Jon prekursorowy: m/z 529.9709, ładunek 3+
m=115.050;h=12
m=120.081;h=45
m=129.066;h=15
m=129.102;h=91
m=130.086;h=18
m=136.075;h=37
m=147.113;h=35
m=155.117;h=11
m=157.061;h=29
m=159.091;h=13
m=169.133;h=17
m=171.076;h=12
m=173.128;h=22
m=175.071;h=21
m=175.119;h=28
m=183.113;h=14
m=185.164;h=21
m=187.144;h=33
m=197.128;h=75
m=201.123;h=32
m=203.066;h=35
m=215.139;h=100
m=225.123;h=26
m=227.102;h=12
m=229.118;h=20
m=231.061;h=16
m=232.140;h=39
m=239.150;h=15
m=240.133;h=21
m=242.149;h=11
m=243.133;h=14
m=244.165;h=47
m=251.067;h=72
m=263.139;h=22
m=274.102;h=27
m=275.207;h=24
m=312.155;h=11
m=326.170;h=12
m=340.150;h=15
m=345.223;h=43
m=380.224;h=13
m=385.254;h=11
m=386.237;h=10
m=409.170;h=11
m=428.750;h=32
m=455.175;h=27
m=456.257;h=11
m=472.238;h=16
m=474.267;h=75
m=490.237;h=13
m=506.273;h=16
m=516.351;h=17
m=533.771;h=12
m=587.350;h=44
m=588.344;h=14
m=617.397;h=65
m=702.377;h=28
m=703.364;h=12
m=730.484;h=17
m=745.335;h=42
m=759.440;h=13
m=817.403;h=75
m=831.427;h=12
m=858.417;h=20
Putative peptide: SDALKDDIITLQKK (confidence 0.99)
Modified residues: none
Molecular formula: C69H122N18O24
Calculated monoisotopic mass: 1586.8879 Da
Precursor mass error: +1.8 ppm
Backbone bonds with an ion: 8 of 13
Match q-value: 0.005
Precursor neutral mass: 1586.891 Da
Order not fixed by the main ion series: S1-D2, L4-D7, L11-Q12
Fragment assignments:
* 129.10 = y1-H2O+
* 130.09 = y1-NH3+
* 147.11 = y1+
* 175.07 = a2+
* 203.07 = b2+
* 274.10 = b3+
* 275.21 = y2+
* 385.25 = y3-H2O+
* 386.24 = y3-NH3+
* 516.35 = y4+
* 617.40 = y5+
* 730.48 = y6+
* 745.34 = b7+
* 858.42 = b8+

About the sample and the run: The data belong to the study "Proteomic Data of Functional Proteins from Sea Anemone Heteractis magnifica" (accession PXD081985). The sample: organism: Heteractis magnifica; material: tentacle tissue. Enzymatic digestion was performed using trypsin. The measurements used Q Exactive as the mass spectrometer and HCD for fragmentation.